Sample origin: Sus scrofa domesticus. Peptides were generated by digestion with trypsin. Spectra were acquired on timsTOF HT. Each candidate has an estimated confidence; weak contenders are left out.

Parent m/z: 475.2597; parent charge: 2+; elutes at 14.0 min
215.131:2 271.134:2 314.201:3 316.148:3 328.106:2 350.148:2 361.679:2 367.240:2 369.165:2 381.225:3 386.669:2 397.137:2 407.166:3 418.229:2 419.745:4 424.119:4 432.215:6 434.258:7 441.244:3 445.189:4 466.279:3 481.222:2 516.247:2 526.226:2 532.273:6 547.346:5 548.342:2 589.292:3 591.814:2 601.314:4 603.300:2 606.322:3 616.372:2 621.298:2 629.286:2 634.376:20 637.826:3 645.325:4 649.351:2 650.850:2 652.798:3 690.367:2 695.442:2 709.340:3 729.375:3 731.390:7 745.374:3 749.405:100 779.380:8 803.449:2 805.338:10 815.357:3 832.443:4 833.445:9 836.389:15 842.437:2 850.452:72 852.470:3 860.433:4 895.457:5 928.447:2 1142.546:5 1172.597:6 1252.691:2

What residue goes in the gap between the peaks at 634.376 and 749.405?
A gap of 115.029 fits aspartate (D), residue mass 115.027.

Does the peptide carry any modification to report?
Negative.

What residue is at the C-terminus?
It is lysine (K).

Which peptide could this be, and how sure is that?
1. VTDSISSLK | 99%

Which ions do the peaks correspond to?
b_3 316.148 | y_4 434.258 | y_5 547.346 | b_6 603.300 | y_6-H2O 616.372 | y_6 634.376 | y_7-H2O 731.390 | y_7 749.405 | y_8-H2O 832.443 | y_8 850.452

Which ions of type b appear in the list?
b3 and b6.